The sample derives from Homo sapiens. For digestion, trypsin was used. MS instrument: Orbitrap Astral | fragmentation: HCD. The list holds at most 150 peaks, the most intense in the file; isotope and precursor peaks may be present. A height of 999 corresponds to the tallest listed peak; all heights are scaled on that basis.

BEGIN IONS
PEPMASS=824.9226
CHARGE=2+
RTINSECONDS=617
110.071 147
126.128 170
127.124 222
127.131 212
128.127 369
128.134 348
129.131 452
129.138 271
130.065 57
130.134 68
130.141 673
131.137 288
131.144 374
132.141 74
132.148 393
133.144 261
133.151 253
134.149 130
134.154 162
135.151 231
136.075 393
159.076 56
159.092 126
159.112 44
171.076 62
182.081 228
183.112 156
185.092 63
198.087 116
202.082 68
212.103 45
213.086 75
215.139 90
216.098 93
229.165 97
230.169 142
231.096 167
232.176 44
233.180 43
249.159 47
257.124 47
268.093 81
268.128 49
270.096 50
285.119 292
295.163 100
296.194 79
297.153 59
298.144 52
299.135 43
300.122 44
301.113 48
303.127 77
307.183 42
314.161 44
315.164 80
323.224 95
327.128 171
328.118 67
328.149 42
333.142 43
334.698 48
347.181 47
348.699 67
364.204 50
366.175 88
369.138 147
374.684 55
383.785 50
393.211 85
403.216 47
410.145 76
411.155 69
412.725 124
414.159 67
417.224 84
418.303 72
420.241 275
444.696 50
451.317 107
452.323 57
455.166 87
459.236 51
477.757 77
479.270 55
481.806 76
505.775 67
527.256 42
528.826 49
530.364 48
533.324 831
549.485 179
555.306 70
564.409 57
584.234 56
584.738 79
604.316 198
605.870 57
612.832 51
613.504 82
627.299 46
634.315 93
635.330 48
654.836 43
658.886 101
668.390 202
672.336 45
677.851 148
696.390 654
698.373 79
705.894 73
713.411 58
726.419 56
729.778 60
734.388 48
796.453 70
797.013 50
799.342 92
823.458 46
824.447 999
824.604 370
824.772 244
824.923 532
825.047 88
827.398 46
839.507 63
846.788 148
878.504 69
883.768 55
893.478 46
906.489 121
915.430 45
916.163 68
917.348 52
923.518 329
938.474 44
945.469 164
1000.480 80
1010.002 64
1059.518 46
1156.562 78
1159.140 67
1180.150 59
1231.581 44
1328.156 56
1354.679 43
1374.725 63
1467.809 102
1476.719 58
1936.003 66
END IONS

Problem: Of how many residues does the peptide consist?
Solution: The peptide has 11 residues.

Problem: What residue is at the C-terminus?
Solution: It is tyrosine (Y).

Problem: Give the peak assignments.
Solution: 182.081 y1, 295.163 y2, 420.241 b1, 533.324 b2, 696.390 b3, 923.518 b5, 1354.679 b9, 906.489 b5-NH3, 668.390 a3, 824.923 precursor 2+, 285.119 int(SNT-H2O), 297.153 int(QVS-H2O), 303.127 int(SNT), 315.164 int(QVS), 136.075 immonium Y, 126.128 reporter, 127.124 reporter, 127.131 reporter, 128.127 reporter, 128.134 reporter, 129.131 reporter, 129.138 reporter, 130.134 reporter, 130.141 reporter, 131.137 reporter, 131.144 reporter, 132.141 reporter, 132.148 reporter, 133.144 reporter, 133.151 reporter, 134.149 reporter, 134.154 reporter, 135.151 reporter

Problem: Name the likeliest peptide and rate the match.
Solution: (+304.21)-DLYQVSNTELY 99%